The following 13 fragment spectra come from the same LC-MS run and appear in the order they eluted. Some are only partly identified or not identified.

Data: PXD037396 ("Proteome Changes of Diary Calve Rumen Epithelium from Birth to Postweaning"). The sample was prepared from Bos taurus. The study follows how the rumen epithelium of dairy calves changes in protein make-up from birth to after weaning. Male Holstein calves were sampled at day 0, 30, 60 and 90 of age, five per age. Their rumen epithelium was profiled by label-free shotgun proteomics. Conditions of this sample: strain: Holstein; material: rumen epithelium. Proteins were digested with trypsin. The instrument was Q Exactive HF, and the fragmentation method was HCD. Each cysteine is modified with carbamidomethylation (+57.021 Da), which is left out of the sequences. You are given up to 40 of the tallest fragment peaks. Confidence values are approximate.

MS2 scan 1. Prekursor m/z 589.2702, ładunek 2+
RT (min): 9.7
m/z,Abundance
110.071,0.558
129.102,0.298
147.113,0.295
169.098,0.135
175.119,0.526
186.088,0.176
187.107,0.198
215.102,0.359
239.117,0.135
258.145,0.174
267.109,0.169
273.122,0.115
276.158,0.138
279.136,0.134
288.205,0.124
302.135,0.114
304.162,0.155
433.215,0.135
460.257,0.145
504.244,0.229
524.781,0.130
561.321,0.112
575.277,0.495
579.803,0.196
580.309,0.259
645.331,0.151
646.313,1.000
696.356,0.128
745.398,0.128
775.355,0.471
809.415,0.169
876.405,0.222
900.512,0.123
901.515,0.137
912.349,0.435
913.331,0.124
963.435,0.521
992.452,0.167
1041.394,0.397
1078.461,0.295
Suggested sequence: VDSTEAAAEER, near certain
Molecular formula: C46H76N14O22 | Precursor mass error: -0.0 ppm | Taxon: Bos taurus | Observed mass: 1176.526 Da
Fragment ions: y1 at 175.12 | y2 at 304.16 | y4 at 504.24 | y5 at 575.28 | y6 at 646.31 | y7 at 775.36 | y8 at 876.41 | y9 at 963.44 | y10 at 1078.46 | b2 at 215.10 | b3 at 302.14 | y5-H2O²⁺ at 279.14 | a2 at 187.11

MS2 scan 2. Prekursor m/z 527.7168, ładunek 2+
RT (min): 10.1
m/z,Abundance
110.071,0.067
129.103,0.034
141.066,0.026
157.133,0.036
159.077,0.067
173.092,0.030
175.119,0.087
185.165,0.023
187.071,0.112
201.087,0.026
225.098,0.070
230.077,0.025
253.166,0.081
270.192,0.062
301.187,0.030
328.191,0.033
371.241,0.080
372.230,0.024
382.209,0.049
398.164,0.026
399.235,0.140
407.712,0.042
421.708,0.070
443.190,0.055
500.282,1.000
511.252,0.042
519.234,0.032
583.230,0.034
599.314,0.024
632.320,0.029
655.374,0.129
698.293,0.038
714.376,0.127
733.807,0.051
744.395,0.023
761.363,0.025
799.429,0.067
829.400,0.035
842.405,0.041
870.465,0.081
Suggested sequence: NDELM(+15.99)CTR, very likely
Molecular formula: C39H67N13O17S2 | Precursor mass error: -2.7 ppm | Taxon: Bos taurus | Observed mass: 1053.419 Da
Fragment ions: y1 at 175.12 | y4 at 583.23 | b2 at 230.08 | y4-CH4SO at 519.23 | y5-CH4SO at 632.32 | y6-CH4SO at 761.36

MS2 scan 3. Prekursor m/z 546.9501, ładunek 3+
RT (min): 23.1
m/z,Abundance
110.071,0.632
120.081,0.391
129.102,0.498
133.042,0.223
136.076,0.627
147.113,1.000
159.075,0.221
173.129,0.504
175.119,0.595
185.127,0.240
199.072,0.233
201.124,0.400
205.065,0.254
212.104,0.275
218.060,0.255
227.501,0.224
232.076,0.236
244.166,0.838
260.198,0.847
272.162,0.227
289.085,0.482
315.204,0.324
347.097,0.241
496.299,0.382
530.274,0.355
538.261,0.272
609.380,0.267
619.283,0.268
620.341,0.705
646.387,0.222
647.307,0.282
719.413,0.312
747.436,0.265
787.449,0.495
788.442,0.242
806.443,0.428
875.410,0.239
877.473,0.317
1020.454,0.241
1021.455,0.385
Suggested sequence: LSHDGTGAQYLHLAR, very likely
Molecular formula: C71H111N23O22 | Precursor mass error: +0.7 ppm | Taxon: Bos taurus | Observed mass: 1637.828 Da
Fragment ions: y1 at 175.12 | y4 at 496.30 | y5 at 609.38 | b2 at 201.12 | a2 at 173.13 | imm H at 110.07 | imm Y at 136.08

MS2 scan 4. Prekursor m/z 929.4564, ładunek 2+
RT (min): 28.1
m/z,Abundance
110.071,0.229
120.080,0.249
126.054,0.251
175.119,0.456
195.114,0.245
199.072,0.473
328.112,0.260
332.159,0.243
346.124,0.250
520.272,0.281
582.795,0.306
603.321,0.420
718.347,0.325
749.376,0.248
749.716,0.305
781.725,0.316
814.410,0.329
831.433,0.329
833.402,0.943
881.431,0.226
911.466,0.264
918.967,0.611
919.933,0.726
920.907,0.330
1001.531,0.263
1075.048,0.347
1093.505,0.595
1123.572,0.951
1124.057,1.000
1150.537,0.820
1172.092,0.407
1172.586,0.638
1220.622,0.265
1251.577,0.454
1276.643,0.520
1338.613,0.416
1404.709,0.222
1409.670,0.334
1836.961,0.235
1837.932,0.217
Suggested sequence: VTFTASTGPYPSESANTK, very likely
Molecular formula: C81H124N20O30 | Precursor mass error: +10.2 ppm | Taxon: Bos taurus | Observed mass: 1856.898 Da
Fragment ions: y8 at 833.40 | y10 at 1093.51 | y11 at 1150.54 | y12 at 1251.58 | y14 at 1409.67 | b5 at 520.27 | b13 at 1338.61 | y7-H2O at 718.35 | imm F at 120.08

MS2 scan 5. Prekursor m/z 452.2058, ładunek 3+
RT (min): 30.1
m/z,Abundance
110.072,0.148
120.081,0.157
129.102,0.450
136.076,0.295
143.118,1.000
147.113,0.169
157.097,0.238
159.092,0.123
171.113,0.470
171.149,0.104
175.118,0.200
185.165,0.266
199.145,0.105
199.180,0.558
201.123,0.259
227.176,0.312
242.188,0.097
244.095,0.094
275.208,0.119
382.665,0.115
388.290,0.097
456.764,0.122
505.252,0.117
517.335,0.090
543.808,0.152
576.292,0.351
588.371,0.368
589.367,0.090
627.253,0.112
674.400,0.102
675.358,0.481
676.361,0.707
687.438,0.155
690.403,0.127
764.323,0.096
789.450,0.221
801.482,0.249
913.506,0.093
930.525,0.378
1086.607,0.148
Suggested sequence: YGLAWHEYCR, likely
Observed mass: 1353.596 Da
Fragment ions: y1 at 175.12 | y4 at 627.25 | y5 at 764.32 | y5²⁺ at 382.67 | imm H at 110.07 | imm Y at 136.08 | imm W at 159.09
Probably co-isolated: GIVGVENVAELKK, 3+, precursor 452.60. Ions: y1 at 147.11 | b2 at 171.11 | y2 at 275.21 | y3 at 388.29 | y4 at 517.34 | y5 at 588.37 | y6 at 687.44 | y7 at 801.48 | y8 at 930.53

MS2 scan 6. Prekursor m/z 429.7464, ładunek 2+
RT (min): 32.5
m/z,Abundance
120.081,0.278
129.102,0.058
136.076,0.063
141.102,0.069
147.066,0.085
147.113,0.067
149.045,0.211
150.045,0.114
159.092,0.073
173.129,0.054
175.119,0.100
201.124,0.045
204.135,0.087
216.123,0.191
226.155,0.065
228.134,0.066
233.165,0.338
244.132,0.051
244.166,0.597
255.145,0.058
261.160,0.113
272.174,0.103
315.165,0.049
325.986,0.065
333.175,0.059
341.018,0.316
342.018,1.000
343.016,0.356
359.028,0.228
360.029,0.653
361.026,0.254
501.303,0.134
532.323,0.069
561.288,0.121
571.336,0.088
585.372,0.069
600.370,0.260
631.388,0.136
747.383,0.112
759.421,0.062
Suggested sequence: VSTPWLR, very likely
Molecular formula: C40H63N11O10 | Precursor mass error: +2.7 ppm | Taxon: Bos taurus | Observed mass: 857.478 Da
Fragment ions: y1 at 175.12 | y4 at 571.34 | y6 at 759.42 | imm W at 159.09

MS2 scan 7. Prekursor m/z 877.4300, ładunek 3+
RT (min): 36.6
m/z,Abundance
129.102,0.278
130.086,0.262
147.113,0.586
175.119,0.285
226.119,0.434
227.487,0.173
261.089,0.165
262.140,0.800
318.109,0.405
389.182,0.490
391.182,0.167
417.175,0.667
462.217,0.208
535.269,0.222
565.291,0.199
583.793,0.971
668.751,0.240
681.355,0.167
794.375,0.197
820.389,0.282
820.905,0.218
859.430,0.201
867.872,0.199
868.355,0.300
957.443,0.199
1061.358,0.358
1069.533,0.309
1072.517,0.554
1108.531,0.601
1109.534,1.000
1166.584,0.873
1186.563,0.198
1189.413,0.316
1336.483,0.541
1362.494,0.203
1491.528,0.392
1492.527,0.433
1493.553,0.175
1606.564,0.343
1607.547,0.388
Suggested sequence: LGPPEAPSSTGTGSPQPPSFTYAQQK, toss-up
Observed mass: 2629.268 Da
Fragment ions: y1 at 147.11 | y9 at 1069.53 | y9²⁺ at 535.27 | y10 at 1166.58 | y10²⁺ at 583.79 | b6 at 565.29 | y1-H2O at 129.10 | y1-NH3 at 130.09

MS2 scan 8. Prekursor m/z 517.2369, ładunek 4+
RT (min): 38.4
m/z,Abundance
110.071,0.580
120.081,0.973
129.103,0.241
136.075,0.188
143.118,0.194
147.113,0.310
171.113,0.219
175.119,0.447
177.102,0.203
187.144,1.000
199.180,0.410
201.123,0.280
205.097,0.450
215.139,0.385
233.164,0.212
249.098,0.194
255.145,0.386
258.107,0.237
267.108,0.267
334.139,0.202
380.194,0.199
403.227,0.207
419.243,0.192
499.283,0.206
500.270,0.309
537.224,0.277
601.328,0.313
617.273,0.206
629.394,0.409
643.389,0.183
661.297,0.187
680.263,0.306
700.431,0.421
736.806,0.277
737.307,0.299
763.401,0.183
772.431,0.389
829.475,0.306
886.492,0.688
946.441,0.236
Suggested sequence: ITLEHLGICCHDYCFK, very likely
Molecular formula: C90H136N24O26S3 | Precursor mass error: -1.7 ppm | Taxon: Bos taurus | Observed mass: 2064.918 Da
Fragment ions: y1 at 147.11 | y4 at 617.27 | y10²⁺ at 680.26 | y11²⁺ at 736.81 | y12³⁺ at 537.22 | b2 at 215.14 | y1-H2O at 129.10 | a2 at 187.14 | internal LEH at 380.19 | imm H at 110.07 | imm F at 120.08 | imm Y at 136.08 | y11²⁺ isotope at 737.31

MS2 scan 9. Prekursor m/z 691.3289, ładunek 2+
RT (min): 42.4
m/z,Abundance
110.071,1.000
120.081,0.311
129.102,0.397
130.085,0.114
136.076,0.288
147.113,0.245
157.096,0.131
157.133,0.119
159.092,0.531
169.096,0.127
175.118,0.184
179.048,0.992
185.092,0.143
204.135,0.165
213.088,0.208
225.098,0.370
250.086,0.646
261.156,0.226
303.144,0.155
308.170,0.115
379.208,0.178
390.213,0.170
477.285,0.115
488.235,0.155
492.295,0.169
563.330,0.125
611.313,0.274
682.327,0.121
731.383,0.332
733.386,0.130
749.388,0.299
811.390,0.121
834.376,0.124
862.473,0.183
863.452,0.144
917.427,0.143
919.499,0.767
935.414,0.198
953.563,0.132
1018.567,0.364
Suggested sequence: HSFFSTIDWNK, very likely
Molecular formula: C65H88N16O18 | Precursor mass error: -2.2 ppm | Taxon: Bos taurus | Observed mass: 1380.643 Da
Fragment ions: y1 at 147.11 | y2 at 261.16 | b2 at 225.10 | b8 at 935.41 | y1-H2O at 129.10 | y1-NH3 at 130.09 | b8-H2O at 917.43 | prec-H2O²⁺ at 682.33 | imm H at 110.07 | imm F at 120.08 | imm W at 159.09

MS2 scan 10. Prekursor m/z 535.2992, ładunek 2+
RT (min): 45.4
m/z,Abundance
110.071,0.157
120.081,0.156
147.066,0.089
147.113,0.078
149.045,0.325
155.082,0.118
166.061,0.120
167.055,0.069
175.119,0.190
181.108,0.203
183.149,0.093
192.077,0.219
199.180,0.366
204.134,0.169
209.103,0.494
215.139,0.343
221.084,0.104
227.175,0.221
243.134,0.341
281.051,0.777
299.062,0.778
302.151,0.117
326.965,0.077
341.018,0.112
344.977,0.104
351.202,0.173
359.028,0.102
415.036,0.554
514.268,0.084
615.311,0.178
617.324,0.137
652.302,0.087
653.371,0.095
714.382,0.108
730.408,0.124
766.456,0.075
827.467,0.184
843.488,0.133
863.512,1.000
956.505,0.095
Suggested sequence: IELVTYFGK, near certain
Molecular formula: C52H80N10O14 | Precursor mass error: -1.6 ppm | Taxon: Bos taurus | Observed mass: 1068.584 Da
Fragment ions: y1 at 147.11 | y2 at 204.13 | y3 at 351.20 | y4 at 514.27 | y5 at 615.31 | y6 at 714.38 | y7 at 827.47 | y8 at 956.51 | b2 at 243.13 | a2 at 215.14 | imm F at 120.08

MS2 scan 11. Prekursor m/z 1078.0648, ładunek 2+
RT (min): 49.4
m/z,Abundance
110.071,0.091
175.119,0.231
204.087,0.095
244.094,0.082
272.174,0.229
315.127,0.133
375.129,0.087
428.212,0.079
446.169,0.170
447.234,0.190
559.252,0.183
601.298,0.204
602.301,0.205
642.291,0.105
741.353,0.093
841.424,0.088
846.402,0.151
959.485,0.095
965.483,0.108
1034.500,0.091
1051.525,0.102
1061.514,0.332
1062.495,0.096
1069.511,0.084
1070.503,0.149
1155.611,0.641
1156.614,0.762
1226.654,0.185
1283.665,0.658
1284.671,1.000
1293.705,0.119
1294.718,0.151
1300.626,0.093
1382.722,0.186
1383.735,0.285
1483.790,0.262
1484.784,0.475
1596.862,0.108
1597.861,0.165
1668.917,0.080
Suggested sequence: IMDQALTVGAPVIGLNDSGGAR, very likely
Molecular formula: C91H155N27O31S | Precursor mass error: +2.2 ppm | Taxon: Bos taurus | Observed mass: 2154.115 Da
Fragment ions: y1 at 175.12 | y5 at 447.23 | y9 at 846.40 | y10 at 959.49 | y12 at 1155.61 | y13 at 1226.65 | y14 at 1283.67 | y15 at 1382.72 | y16 at 1483.79 | y17 at 1596.86 | b5 at 559.25 | internal DQA at 315.13 | internal MDQ at 375.13 | internal DQAL at 428.21 | internal MDQA at 446.17 | y12 isotope at 1156.61 | y14 isotope at 1284.67 | y15 isotope at 1383.74 | y17 isotope at 1597.86

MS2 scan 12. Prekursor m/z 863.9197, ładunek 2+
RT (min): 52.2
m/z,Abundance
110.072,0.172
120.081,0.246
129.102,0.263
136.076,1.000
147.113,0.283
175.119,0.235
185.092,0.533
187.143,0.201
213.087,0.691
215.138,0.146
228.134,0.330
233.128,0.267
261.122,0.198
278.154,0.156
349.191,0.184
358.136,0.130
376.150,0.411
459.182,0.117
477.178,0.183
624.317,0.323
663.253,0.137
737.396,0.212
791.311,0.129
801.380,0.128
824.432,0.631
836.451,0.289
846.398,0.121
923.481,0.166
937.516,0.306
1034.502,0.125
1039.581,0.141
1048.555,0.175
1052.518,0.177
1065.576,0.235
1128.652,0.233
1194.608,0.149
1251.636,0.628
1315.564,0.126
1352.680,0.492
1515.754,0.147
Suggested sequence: INLAEDMLAWEHER, toss-up
Observed mass: 1725.825 Da
Fragment ions: y1 at 175.12 | y10 at 1315.56 | b2 at 228.13 | imm H at 110.07
Probably co-isolated: DPYTGEQISLFQAMK, 2+, precursor 864.42. Ions: y1 at 147.11 | b2 at 213.09 | y2 at 278.15 | y3 at 349.19 | b3 at 376.15 | y5 at 624.32 | y6 at 737.40 | y7 at 824.43 | y8 at 937.52 | y9 at 1065.58 | y11 at 1251.64 | y12 at 1352.68 | y13 at 1515.75

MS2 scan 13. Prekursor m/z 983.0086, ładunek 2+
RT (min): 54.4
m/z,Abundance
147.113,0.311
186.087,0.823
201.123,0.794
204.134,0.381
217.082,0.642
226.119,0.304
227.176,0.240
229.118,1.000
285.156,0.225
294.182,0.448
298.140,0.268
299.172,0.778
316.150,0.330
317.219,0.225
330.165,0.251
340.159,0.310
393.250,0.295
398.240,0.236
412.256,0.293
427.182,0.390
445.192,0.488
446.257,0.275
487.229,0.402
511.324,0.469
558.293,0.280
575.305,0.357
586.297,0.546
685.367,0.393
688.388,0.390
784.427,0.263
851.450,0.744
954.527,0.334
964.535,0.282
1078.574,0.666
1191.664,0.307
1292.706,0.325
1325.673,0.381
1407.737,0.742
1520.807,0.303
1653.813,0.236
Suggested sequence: VESEIDTLNIYLEELGK, near certain
Molecular formula: C87H141N19O32 | Precursor mass error: +1.9 ppm | Taxon: Bos taurus | Observed mass: 1964.003 Da
Fragment ions: y1 at 147.11 | y2 at 204.13 | y3 at 317.22 | y4 at 446.26 | y5 at 575.31 | y6 at 688.39 | y7 at 851.45 | y8 at 964.54 | y9 at 1078.57 | y10 at 1191.66 | y11 at 1292.71 | y12 at 1407.74 | y13 at 1520.81 | b2 at 229.12 | b3 at 316.15 | b4 at 445.19 | b3-H2O at 298.14 | b4-H2O at 427.18 | a2 at 201.12 | internal ES at 217.08 | internal SEI at 330.17